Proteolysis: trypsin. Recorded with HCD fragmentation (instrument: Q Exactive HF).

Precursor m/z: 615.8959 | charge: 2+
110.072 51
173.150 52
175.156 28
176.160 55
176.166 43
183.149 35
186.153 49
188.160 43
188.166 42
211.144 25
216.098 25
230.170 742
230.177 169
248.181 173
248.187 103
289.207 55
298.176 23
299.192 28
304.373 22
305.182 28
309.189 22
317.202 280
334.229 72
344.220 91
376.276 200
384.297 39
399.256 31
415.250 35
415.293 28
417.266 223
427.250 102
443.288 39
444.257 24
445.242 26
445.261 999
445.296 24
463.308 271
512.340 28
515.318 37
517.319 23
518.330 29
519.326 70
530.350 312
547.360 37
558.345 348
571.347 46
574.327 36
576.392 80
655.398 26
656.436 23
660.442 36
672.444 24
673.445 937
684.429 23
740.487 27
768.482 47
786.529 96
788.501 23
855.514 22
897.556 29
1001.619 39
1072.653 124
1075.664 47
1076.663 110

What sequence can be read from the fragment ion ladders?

The uncharged mass of the precursor at m/z 615.8959 (2+) is 1229.777 Da.

With water plus a proton (19.018) as the starting point, the y ladder from the C-terminus reads:
y1 376.276: +357.258 = K(+229.16)
y2 463.308: +87.032 = S
y3 576.392: +113.084 = L/I
y4 673.445: +97.053 = P
y5 786.529: +113.084 = L/I
From: last y ion; to: whole peptide (MH+); difference: 444.26 = a gap, perhaps N + T, or Q + S, after taking off the terminal +229.16

With a proton (1.007) as the starting point, the b ladder from the N-terminus reads:
b1 317.202: +316.195 = S with the terminal +229.16
b2 445.261: +128.059 = Q
b3 558.345: +113.084 = L/I
b4 655.398: +97.053 = P
b5 768.482: +113.084 = L/I
b6 855.514: +87.032 = S
Last b -> MH+ - H2O (whole peptide): 357.26 = K(+229.16)

The match is [+229.1629]-SQIPLSK[+229.1629] (calculated mass 1229.775 Da). The masses do not tell L from I, so that choice is not read from the ladders.

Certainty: 99%
Explained peaks:
445.26 b2
673.45 y4
230.17 tag ion
558.35 b3
530.35 a3
317.20 b1
463.31 y2
417.27 a2
376.28 y1
427.25 b2-H2O
786.53 y5
576.39 y3
289.21 a1
768.48 b5
183.15 int. IP-CO
897.56 y6-NH3
740.49 a5
655.40 b4
211.14 int. IP
445.30 y2-H2O
298.18 int. PLS
855.51 b6